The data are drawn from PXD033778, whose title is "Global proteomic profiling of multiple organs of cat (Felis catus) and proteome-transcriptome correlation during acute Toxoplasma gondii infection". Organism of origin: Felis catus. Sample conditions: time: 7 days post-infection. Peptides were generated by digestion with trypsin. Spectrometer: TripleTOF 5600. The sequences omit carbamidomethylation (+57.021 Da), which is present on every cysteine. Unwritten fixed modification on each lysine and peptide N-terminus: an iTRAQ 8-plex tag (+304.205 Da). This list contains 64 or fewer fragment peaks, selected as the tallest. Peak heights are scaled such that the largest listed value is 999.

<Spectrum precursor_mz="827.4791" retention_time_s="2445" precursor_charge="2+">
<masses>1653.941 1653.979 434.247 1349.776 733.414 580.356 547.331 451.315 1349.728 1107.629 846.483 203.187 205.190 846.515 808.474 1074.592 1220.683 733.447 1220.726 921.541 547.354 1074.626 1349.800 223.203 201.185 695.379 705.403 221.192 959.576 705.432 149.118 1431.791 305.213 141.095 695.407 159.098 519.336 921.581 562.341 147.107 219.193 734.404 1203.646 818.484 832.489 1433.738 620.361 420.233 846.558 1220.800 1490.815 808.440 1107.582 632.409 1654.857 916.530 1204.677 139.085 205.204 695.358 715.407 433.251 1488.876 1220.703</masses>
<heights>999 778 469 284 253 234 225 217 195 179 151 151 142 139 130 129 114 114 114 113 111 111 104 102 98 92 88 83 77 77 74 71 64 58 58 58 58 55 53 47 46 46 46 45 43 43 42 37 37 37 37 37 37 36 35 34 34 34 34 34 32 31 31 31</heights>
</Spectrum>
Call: ELWIIDEK
Assignment confidence: confident, 99%
Next best: nothing close
Modified residues: only the fixed ones
Elemental formula: C63[13C]14H124N16[15N]2O21
Share of listed intensity explained: 35%
From protein: Electron transfer flavoprotein-ubiquinone oxidoreductase (ETFDH, U5Q9M7)
Protein positions: 277-284
Taxon: Felis catus
Ion assignments: 451.315 = y1 | 580.356 = y2 | 695.379 = y3 | 808.474 = y4 | 921.541 = y5 | 1107.629 = y6 | 1220.726 = y7 | 434.247 = b1 | 547.331 = b2 | 733.414 = b3 | 846.515 = b4 | 959.576 = b5 | 1074.626 = b6 | 1203.646 = b7 | 562.341 = y2-H2O | 715.407 = b3-H2O | 519.336 = a2 | 705.432 = a3 | 818.484 = prec-H2O 2+